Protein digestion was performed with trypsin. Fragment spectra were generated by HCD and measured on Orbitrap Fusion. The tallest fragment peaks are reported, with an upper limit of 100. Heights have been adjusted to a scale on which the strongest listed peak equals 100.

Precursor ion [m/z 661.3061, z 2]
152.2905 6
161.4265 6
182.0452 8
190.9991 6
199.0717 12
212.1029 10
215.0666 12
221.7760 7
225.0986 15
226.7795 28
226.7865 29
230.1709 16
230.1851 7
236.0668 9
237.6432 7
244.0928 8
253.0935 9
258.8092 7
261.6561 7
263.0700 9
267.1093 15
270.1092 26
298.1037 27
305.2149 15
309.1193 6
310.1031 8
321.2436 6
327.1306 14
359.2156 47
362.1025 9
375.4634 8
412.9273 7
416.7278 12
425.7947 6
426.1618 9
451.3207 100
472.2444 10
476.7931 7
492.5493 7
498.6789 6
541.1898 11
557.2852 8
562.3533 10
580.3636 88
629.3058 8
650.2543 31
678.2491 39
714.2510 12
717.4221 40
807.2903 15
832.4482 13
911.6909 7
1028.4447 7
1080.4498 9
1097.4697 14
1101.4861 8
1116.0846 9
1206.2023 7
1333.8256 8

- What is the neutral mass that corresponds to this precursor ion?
  It is 1320.598 Da, since (m/z − 1.00728) × 2 gives that value.

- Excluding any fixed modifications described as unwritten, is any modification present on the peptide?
  Yes, it bears acetylation on the N-terminus, oxidation on M3 and a TMTpro tag on K8.

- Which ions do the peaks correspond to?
  451.3207 -> y1 | 580.3636 -> y2 | 717.4221 -> y3 | 832.4482 -> y4 | 416.7278 -> y4^2 | 215.0666 -> b2 | 362.1025 -> b3 | 562.3533 -> y2-18 | 472.2444 -> y5-17^2 | 298.1037 -> b3-64 | 426.1618 -> b4-64 | 541.1898 -> b5-64 | 678.2491 -> b6-64 | 807.2903 -> b7-64 | 629.3058 -> precursor-64^2 | 305.2149 -> whole tag

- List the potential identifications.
  [Acetyl]-GDM[Oxidation]QDHEK[TMTpro]
Certainty: confident

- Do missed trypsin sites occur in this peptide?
  None were missed.